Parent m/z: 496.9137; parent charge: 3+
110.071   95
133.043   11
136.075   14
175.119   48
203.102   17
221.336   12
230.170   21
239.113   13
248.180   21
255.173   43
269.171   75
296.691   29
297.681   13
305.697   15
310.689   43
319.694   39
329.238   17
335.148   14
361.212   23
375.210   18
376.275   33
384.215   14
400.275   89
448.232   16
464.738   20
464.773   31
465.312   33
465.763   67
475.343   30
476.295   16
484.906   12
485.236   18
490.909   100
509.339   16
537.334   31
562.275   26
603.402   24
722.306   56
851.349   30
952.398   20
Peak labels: 175.12: y1+; 335.15: y2+; 448.23: y3+; 562.28: y4+; 722.31: y5+; 851.35: y6+; 952.40: y7+; 329.24: b1+; 400.28: b2+; 537.33: b3+; 269.17: b3++; 319.69: b4++; 384.22: b5++; 310.69: b4-H2O++; 375.21: b5-H2O++; 509.34: a3+; 490.91: p-H2O+++; 239.11: int. HT; 110.07: H immonium; 133.04: C(cam) immonium; 230.17: whole tag
Sequence: [+229.1629]-VAHTEC[+57.0215]NLC[+57.0215]R
P(correct): 99%
Elemental formula: C57[13C]4H102N19[15N]O19S2 | Calculated mass: 1487.7176 Da | Precursor mass error: +1.1 ppm | Explained intensity: 63% | Bonds covered: 9 of 9 | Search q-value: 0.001 | Taxon: Oceanidesulfovibrio marinus | Measured neutral mass: 1487.719 Da | Stretches of unproven order: none

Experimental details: Organism(s): Oceanidesulfovibrio marinus. Experimental condition: run type: fraction series; strain: CS1; material: cells. Peptides were generated by digestion with trypsin. The measurements used Q Exactive Plus as the mass spectrometer and HCD for fragmentation.